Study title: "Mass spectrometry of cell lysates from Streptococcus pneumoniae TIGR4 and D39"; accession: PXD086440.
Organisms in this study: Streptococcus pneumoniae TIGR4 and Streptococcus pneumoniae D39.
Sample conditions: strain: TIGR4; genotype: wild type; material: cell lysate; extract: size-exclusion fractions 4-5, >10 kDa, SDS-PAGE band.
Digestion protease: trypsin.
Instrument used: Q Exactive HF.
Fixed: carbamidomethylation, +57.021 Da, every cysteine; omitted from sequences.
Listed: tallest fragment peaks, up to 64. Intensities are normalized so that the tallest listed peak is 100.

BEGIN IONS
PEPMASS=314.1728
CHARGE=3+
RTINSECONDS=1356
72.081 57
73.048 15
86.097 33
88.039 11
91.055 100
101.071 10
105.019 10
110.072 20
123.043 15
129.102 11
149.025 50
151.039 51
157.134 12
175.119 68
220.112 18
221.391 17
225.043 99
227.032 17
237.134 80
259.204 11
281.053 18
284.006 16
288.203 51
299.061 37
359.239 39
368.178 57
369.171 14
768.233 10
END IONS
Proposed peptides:
1) VHMVDAIR - secure, 99%
Modifications: none
Monoisotopic mass: 939.4960 Da
Precursor mass error: +0.6 ppm
Bond coverage: 5 of 7
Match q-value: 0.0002
Organism: Streptococcus pneumoniae
Measured neutral mass: 939.497 Da
Residues whose order the peaks leave open: V1-H2, V4-D5
What each peak is: 72.081 [V immonium] | 86.097 [L/I immonium] | 88.039 [D immonium] | 110.072 [H immonium] | 175.119 [y1] | 237.134 [b2] | 288.203 [y2] | 359.239 [y3] | 368.178 [b3]